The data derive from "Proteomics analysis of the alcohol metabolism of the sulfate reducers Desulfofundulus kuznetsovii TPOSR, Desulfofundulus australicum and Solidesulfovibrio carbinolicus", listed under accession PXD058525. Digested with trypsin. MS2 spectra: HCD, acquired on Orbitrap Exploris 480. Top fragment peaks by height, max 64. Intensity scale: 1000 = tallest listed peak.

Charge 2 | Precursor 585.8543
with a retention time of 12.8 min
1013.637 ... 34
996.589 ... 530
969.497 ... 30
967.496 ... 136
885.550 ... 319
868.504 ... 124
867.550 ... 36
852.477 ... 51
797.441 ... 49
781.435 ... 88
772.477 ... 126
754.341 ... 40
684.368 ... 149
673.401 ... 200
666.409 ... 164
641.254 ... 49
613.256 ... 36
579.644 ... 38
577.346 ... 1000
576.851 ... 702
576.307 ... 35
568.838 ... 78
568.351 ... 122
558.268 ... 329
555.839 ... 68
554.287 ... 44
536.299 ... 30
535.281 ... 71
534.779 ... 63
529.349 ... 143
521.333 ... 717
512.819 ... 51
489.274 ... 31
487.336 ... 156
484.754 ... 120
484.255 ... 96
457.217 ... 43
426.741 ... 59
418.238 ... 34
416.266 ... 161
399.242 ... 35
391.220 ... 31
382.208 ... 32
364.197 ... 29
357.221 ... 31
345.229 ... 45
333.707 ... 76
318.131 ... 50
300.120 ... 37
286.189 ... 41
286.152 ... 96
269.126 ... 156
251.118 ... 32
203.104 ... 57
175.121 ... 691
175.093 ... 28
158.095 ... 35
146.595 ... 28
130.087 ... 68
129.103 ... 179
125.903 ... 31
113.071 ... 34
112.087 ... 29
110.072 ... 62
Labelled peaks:
175.121  y1 +R
487.336  y4 +IAK
673.401  y6 +GE
772.477  y7 +V
885.550  y8 +L
521.333  y9^2+ +R
286.152  b2 +ER
399.242  b3 +L
684.368  b6 +VGE
797.441  b7 +I
868.504  b8 +A
996.589  b9 +K
158.095  y1-17
286.189  y2-17
357.221  y3-17
867.550  y8-18
512.819  y9-17^2+
269.126  b2-17
382.208  b3-17
576.851  p-18^2+
577.346  p-17^2+
112.087  imm R-17
Candidates:
* ERLVGEIAKR - 99%
Monoisotopic mass: 1169.6881 Da; Precursor error: +5.1 ppm; Protein match: Chaperone protein DnaK (dnaK, A0A4P6HJ80); Protein positions: 45-54
Probably mixed in: TTDADHIAAVR, 2+, precursor 585.30. Ions: b2 203.104, b3 318.131, y4 416.266, y5 529.349, b6 641.254, y6 666.409, b7 754.341, y7 781.435, y8 852.477, y9 967.496